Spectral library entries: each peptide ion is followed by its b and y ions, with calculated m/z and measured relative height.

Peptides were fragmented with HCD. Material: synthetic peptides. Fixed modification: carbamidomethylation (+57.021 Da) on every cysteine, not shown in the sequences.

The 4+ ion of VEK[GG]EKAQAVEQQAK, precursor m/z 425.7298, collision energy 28
{147.113, 6} (y1)
{218.150, 9} (y2)
{229.118, 23} (b2)
{237.637, 1} (y4²⁺)
{302.158, 2} (y5²⁺)
{309.835, 3} (b7³⁺)
{333.514, 3} (b8³⁺)
{346.208, 11} (y3)
{351.693, 2} (y6²⁺)
{400.219, 3} (b6²⁺)
{464.248, 15} (b7²⁺)
{471.256, 4} (b3)
{474.267, 25} (y4)
{491.267, 17} (y12³⁺)
{499.767, 43} (b8²⁺)
{549.301, 5} (b9²⁺)
{603.310, 100} (y5)
{613.822, 2} (b10²⁺)
{702.378, 9} (y6)
{728.394, 3} (b5)
{773.415, 3} (y7)
{799.431, 5} (b6)
{901.474, 1} (y8)
{927.489, 3} (b7)
{998.527, 3} (b8)

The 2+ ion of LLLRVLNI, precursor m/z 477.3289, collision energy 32
{132.102, 15} (y1)
{227.175, 18} (b2)
{246.145, 11} (y2)
{496.361, 13} (b4)
{595.429, 11} (b5)
{614.398, 18} (y5)
{708.513, 27} (b6)
{727.482, 100} (y6)
{822.556, 41} (b7)
{840.567, 32} (y7)

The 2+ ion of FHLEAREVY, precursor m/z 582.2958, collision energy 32
{182.081, 4} (y1)
{285.135, 77} (b2)
{398.219, 14} (b3)
{442.225, 7} (b7²⁺)
{491.759, 7} (b8²⁺)
{508.762, 56} (y8²⁺)
{527.261, 2} (b4)
{566.293, 2} (y4)
{637.330, 21} (y5)
{766.373, 40} (y6)
{879.457, 100} (y7)
{883.442, 2} (b7)
{982.510, 1} (b8)
{1016.516, 3} (y8)

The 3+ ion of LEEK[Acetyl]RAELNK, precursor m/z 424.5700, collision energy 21
{147.113, 2} (y1)
{243.134, 18} (b2)
{261.156, 1} (y2)
{365.714, 3} (y6²⁺)
{374.240, 2} (y3)
{449.735, 2} (b7²⁺)
{450.767, 11} (y7²⁺)
{506.277, 8} (b8²⁺)
{515.288, 100} (y8²⁺)
{579.809, 98} (y9²⁺)
{898.463, 1} (b7)

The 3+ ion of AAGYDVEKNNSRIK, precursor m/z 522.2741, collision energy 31
{143.081, 18} (b2)
{147.113, 4} (y1)
{200.103, 4} (b3)
{430.259, 4} (y7²⁺)
{494.780, 6} (y8²⁺)
{503.330, 2} (y4)
{544.315, 14} (y9²⁺)
{601.828, 29} (y10²⁺)
{617.373, 2} (y5)
{683.360, 15} (y11²⁺)
{709.855, 2} (b13²⁺)
{711.870, 100} (y12²⁺)
{731.416, 7} (y6)
{747.389, 26} (y13²⁺)
{859.511, 4} (y7)
{988.553, 3} (y8)

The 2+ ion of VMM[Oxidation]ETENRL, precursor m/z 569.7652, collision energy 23
{231.116, 34} (b2)
{288.203, 3} (y2)
{378.152, 23} (b3)
{402.246, 12} (y3)
{454.711, 94} (y7²⁺)
{504.218, 19} (b8²⁺)
{507.194, 11} (b4)
{520.231, 88} (y8²⁺)
{531.289, 21} (y4)
{608.242, 4} (b5)
{632.336, 36} (y5)
{737.284, 2} (b6)
{761.379, 59} (y6)
{851.327, 1} (b7)
{908.414, 100} (y7)
{1039.455, 10} (y8)

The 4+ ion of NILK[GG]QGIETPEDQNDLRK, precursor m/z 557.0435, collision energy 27
{147.113, 2} (y1)
{228.134, 24} (b2)
{303.214, 1} (y2)
{341.218, 5} (b3)
{372.188, 9} (y9³⁺)
{387.217, 4} (y6²⁺)
{405.870, 3} (y10³⁺)
{416.298, 8} (y3)
{444.730, 5} (y7²⁺)
{509.252, 3} (y8²⁺)
{531.325, 2} (y4)
{548.273, 2} (y14³⁺)
{557.778, 100} (y9²⁺)
{583.356, 1} (b4)
{608.302, 29} (y10²⁺)
{628.985, 21} (y15³⁺)
{645.368, 5} (y5)
{666.680, 63} (y16³⁺)
{672.823, 36} (y11²⁺)
{693.687, 1} (b17³⁺)
{704.375, 3} (y17³⁺)
{729.365, 5} (y12²⁺)
{757.876, 22} (y13²⁺)
{768.436, 3} (b6)
{773.426, 6} (y6)
{821.905, 19} (y14²⁺)
{881.520, 1} (b7)
{888.453, 7} (y7)
{942.974, 3} (y15²⁺)
{1017.496, 3} (y8)
{1114.549, 12} (y9)
{1215.596, 2} (y10)
{1344.639, 1} (y11)

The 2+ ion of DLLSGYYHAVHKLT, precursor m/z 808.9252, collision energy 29
{229.118, 100} (b2)
{233.150, 5} (y2)
{342.202, 33} (b3)
{361.245, 32} (y3)
{429.234, 11} (b4)
{484.769, 2} (y8²⁺)
{486.256, 5} (b5)
{498.303, 30} (y4)
{566.301, 2} (y9²⁺)
{594.812, 9} (y10²⁺)
{597.372, 10} (y5)
{628.807, 6} (b11²⁺)
{638.328, 30} (y11²⁺)
{649.319, 9} (b6)
{668.409, 19} (y6)
{692.854, 77} (b12²⁺)
{694.870, 28} (y12²⁺)
{749.396, 77} (b13²⁺)
{751.412, 8} (y13²⁺)
{805.468, 18} (y7)
{812.383, 5} (b7)
{949.441, 10} (b8)
{968.531, 17} (y8)
{1020.479, 16} (b9)
{1119.547, 23} (b10)
{1131.595, 7} (y9)
{1188.616, 19} (y10)
{1256.606, 12} (b11)
{1275.648, 41} (y11)
{1384.701, 3} (b12)
{1388.732, 8} (y12)

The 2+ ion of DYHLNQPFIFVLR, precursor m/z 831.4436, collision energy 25
{175.119, 10} (y1)
{288.203, 6} (y2)
{387.271, 6} (y3)
{416.156, 80} (b3)
{529.241, 44} (b4)
{534.340, 17} (y4)
{638.311, 1} (b10²⁺)
{643.283, 24} (b5)
{647.424, 4} (y5)
{692.398, 100} (y11²⁺)
{771.342, 49} (b6)
{773.930, 43} (y12²⁺)
{794.492, 3} (y6)
{868.395, 1} (b7)
{891.545, 78} (y7)
{1015.463, 3} (b8)
{1019.604, 25} (y8)
{1128.547, 6} (b9)
{1133.647, 54} (y9)
{1246.731, 29} (y10)
{1275.616, 2} (b10)

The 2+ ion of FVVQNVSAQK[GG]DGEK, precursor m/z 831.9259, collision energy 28
{147.113, 6} (y1)
{247.144, 56} (b2)
{333.177, 11} (y3)
{346.213, 13} (b3)
{448.204, 12} (y4)
{474.271, 8} (b4)
{588.314, 15} (b5)
{659.323, 13} (y11²⁺)
{687.382, 12} (b6)
{690.342, 13} (y5)
{708.857, 28} (y12²⁺)
{758.392, 6} (y13²⁺)
{818.400, 13} (y6)
{889.437, 24} (y7)
{976.469, 100} (y8)
{1075.538, 37} (y9)
{1189.581, 50} (y10)
{1317.639, 25} (y11)
{1416.708, 20} (y12)

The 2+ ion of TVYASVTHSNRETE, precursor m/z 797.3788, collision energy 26
{201.123, 33} (b2)
{364.187, 22} (b3)
{435.224, 11} (b4)
{580.271, 11} (y10²⁺)
{615.789, 22} (y11²⁺)
{673.328, 11} (b12²⁺)
{697.321, 100} (y12²⁺)
{723.852, 22} (b13²⁺)
{735.327, 33} (y6)
{872.386, 44} (y7)
{973.433, 67} (y8)
{1072.502, 11} (y9)
{1159.534, 33} (y10)
{1230.571, 22} (y11)
{1393.634, 11} (y12)

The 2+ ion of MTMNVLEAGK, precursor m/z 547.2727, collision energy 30
{147.113, 4} (y1)
{204.134, 12} (y2)
{233.095, 47} (b2)
{275.171, 28} (y3)
{404.214, 23} (y4)
{431.229, 4} (y8²⁺)
{478.179, 5} (b4)
{481.752, 4} (y9²⁺)
{517.298, 46} (y5)
{577.247, 4} (b5)
{616.366, 28} (y6)
{730.409, 68} (y7)
{861.450, 100} (y8)
{962.498, 65} (y9)